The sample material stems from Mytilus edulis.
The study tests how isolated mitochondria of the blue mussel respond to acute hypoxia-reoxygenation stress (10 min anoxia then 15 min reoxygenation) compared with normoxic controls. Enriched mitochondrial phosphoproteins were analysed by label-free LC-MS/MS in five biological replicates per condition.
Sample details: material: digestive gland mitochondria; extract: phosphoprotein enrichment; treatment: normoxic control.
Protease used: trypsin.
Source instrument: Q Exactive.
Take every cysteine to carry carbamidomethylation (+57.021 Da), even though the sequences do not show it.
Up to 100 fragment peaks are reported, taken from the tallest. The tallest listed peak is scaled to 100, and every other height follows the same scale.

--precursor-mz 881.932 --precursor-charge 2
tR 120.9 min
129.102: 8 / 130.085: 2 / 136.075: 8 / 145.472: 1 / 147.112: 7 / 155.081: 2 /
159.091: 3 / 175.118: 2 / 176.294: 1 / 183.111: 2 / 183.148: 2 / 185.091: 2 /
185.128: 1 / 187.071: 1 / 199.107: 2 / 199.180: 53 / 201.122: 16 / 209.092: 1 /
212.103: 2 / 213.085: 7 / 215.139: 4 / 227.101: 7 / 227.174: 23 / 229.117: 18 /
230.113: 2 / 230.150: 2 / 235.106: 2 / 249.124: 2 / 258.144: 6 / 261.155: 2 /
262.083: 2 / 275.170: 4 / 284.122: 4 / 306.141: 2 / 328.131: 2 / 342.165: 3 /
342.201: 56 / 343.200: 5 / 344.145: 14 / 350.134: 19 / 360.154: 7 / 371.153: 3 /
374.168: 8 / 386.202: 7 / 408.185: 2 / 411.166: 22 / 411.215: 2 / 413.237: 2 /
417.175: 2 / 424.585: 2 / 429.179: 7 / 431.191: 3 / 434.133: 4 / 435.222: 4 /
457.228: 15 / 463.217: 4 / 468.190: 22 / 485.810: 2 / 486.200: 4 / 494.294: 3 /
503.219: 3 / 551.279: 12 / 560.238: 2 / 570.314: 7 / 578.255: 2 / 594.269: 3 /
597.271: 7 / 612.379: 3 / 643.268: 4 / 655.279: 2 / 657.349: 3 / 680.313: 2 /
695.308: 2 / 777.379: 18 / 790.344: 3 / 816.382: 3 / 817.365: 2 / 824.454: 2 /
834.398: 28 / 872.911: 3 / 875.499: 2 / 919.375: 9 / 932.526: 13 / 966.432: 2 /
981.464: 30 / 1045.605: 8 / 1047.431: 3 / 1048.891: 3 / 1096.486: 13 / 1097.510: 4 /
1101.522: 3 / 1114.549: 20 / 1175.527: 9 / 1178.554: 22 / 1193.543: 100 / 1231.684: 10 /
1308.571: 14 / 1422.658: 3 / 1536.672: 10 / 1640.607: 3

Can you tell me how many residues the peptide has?
15 residues long.

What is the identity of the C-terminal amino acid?
Residue: lysine (K).

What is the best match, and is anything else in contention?
IIDLDPDFGPEFEQK (high)

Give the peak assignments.
y(1) (147.112), y(2) (275.170), y(4) (551.279), y(5) (680.313), y(6) (777.379), y(7) (834.398), y(8) (981.464), y(9) (1096.486), y(10) (1193.543), y(10)^2+ (597.271), y(11) (1308.571), y(13) (1536.672), b(2) (227.174), b(3) (342.201), b(5) (570.314), y(1)-H2O (129.102), y(1)-NH3 (130.085), y(2)-NH3 (258.144), y(3)-H2O (386.202), y(7)-H2O (816.382), y(7)-NH3 (817.365), y(10)-H2O (1175.527), a(2) (199.180), p-H2O^2+ (872.911), internal GP (155.081), internal DP-CO (185.091), internal PE-CO (199.107), internal ID-CO (201.122), internal PE-H2O (209.092), internal DP (213.085), internal PE (227.101), internal ID (229.117), internal GPE (284.122), internal DLD (344.145), internal PDF (360.154), internal PEF (374.168), internal PDFG (417.175), internal FGPE (431.191), internal IDLD (457.228), internal PDFGPE (643.268)
Apparently also in the isolation window: M[+15.9949]NGDVWLGPNAVLSFK/2 at m/z 882.44, with b(2) (262.083), b(4) (434.133), y(4) (494.294), y(8) (875.499), y(10) (1045.605), y(11) (1231.684)